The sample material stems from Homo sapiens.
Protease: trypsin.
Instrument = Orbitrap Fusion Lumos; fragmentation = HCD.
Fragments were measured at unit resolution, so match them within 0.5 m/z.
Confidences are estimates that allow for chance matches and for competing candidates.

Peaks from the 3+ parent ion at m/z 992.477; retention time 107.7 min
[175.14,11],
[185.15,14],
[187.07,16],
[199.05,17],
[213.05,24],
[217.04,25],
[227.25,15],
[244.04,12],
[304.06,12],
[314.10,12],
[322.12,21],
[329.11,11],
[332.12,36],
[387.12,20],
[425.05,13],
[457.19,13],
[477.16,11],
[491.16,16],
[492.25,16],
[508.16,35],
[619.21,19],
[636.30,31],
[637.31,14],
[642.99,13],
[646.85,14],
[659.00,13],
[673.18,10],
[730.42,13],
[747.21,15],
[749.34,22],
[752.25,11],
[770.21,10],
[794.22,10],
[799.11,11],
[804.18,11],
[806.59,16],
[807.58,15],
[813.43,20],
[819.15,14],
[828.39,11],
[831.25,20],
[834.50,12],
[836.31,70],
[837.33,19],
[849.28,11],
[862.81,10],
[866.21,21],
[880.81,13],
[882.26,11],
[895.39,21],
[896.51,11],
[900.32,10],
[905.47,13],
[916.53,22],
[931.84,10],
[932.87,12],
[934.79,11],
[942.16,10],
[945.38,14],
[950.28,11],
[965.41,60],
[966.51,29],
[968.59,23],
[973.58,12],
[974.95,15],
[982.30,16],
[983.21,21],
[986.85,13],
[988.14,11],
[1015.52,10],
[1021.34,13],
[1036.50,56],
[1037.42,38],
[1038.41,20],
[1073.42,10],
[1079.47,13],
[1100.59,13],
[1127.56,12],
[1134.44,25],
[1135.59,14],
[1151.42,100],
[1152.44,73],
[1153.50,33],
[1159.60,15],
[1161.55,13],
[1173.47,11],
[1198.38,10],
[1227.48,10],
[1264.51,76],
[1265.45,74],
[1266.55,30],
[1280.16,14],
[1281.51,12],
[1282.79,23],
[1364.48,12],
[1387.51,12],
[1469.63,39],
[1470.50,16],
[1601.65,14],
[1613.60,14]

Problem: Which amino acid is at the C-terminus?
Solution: R = arginine.

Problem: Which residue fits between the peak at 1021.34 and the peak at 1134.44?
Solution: Gap: 113.10 | Match: leucine or isoleucine (L/I) | Residue mass: 113.08

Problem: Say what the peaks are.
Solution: 1151.42 [y9], 1264.51 [y10], 1265.45 [y10 isotope], 1152.44 [y9 isotope], 836.31 [y6], 965.41 [y7], 1036.50 [y8], 1037.42 [y8 isotope], 508.16 [y3], 636.30 [y4], 966.51 [y7 isotope], 1134.44 [b10], 749.34 [y5], 322.12 [y2], 831.25 [b7], 387.12 [b3], 837.33 [y6 isotope], 619.21 [y4-17], 491.16 [y3-17], 637.31 [y4 isotope], 1135.59 [b10 isotope], 1021.34 [b9], 1161.55 [b21-18(2+)], 304.06 [y2-18], 1281.51 [b11], 175.14 [y1], 1173.47 [y20(2+)], 1073.42 [y18(2+)], 900.32 [b8-18]

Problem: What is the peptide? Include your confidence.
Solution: EKEPFSLSCLFSEDVLDAESIQWFR
Probability: 0.99

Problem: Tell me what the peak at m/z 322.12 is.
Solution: The identity of the m/z 322.12 peak is y2: the last 2 residues (FR), charge 1+.

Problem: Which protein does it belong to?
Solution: Myomesin-3 (MYOM3, Q5VTT5), residues 284 to 308.

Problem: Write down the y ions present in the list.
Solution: y1, y2, y3, y4, y5, y6, y7, y8, y9, y10, y18 and y20.

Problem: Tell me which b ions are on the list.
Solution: b3, b7, b9, b10 and b11.